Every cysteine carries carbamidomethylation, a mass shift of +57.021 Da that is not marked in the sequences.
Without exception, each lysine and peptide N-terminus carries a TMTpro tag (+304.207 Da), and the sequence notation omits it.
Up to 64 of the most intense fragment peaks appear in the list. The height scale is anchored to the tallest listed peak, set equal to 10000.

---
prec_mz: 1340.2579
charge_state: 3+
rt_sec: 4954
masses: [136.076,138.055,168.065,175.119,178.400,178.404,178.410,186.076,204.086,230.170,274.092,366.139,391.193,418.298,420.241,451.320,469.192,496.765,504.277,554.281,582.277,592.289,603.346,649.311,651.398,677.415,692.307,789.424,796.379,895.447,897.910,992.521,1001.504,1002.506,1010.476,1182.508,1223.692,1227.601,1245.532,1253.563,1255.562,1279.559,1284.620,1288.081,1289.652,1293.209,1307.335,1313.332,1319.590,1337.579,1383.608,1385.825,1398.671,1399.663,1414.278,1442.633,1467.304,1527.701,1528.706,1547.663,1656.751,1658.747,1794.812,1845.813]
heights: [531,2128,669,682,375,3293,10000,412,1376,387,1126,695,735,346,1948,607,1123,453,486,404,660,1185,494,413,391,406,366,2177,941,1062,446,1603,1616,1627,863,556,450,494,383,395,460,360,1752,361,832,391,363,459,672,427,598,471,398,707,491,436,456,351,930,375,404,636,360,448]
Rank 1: N(deam)GDGFVDQDEYIADM(ox)FSHEENGPEPDWVLSER
How sure: confident, 98%
Other possibilities: none close
Molecular formula: C168[13C]7H249N41[15N]2O64S
Calculated monoisotopic mass: 4017.7448 Da
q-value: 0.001
Species: Homo sapiens
Neutral mass: 4017.752 Da
Residues whose order the peaks leave open: G2-D3, Q8-D9, E10-I12, A13-H18, P23-E24, P25-D26, S30-E31
Explained peaks: 136.076 [immonium Y], 175.119 [y1], 391.193 [y3], 420.241 [b1], 504.277 [y4], 592.289 [b3], 603.346 [y5], 649.311 [b4], 789.424 [y6], 796.379 [b5], 895.447 [b6], 1001.504 [y8], 1002.506 [y8 M+1], 1010.476 [b7], 1227.601 [y10], 1253.563 [b9], 1284.620 [y11], 1383.608 [y23²⁺], 1398.671 [y12], 1527.701 [y13], 1656.751 [y14], 1658.747 [b12]

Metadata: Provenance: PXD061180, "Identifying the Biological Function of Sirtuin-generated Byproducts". The sample comes from Homo sapiens. Conditions of this sample: strain: HCT116; material: cell lysate; extract: soluble fraction after 48-58 °C heat gradient; multiplexed treatments: water control, O-acetyl-ADP-ribose, ADP-ribose, nicotinamide, NAD, AMP (1 mM each). Peptides were generated by digestion with trypsin. Data were collected with HCD fragmentation on Orbitrap Fusion Lumos.